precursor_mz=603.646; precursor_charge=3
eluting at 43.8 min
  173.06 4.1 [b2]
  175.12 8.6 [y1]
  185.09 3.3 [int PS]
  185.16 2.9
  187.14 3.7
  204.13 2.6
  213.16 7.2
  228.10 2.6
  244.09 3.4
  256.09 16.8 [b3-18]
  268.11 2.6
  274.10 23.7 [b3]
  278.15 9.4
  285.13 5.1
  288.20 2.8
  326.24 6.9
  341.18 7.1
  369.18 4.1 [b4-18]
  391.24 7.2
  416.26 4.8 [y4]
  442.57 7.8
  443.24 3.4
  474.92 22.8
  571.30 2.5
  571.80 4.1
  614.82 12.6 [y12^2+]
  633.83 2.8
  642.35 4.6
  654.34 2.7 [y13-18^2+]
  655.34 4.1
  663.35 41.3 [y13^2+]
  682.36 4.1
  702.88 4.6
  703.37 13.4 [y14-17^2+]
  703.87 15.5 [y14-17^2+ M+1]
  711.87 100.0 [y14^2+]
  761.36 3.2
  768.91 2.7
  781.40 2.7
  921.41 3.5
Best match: GDTLPPSASANRPELAGR
ID confidence: 99%
PTMs: none | Monoisotopic mass: 1807.9177 Da | Explained intensity: 65% | Species: Cupriavidus metallidurans | Order not fixed by the main ion series: G1-D2, S7-E14, L15-G17

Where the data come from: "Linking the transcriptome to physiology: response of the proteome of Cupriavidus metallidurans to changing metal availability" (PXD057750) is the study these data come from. Sample: Cupriavidus metallidurans CH34. The digest was prepared with trypsin. The fragmentation method was HCD, and the measurements were made on Orbitrap Exploris 480.